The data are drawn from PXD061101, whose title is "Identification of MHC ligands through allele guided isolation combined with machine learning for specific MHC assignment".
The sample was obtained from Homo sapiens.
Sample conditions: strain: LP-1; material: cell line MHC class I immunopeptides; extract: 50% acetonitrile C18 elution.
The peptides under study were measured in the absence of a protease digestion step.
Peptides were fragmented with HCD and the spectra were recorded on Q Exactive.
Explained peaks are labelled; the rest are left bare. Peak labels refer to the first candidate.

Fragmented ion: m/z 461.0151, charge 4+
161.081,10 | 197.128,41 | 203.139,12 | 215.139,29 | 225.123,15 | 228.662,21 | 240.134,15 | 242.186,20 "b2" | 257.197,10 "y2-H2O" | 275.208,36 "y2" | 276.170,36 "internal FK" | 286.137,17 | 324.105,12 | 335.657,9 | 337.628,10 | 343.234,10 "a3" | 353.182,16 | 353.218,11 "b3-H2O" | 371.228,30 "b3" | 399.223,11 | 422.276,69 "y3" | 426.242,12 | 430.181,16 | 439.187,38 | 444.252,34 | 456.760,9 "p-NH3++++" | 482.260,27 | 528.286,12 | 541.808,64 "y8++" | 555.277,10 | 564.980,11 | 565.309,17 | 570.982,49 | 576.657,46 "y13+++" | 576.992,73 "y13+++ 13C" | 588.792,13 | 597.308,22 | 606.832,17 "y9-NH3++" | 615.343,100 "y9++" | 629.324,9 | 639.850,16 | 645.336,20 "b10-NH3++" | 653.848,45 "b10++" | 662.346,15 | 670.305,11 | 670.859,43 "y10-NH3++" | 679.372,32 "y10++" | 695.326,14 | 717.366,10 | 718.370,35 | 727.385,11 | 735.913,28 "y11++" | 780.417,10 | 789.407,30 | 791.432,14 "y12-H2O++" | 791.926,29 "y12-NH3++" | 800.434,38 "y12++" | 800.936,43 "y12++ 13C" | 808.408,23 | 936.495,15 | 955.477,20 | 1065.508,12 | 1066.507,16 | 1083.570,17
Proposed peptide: IKELQFYRNNIFKK
Chance of being right: 99%
Could also be: nothing close
Modified residues: none
Elemental formula: C87H137N23O21
Mass error: -2.5 ppm
Share of listed intensity explained: 52%
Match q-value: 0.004
Protein match: Oligoribonuclease, mitochondrial (REXO2, Q9Y3B8)
Protein positions: 204-217
Stretches of unproven order: Y7-N10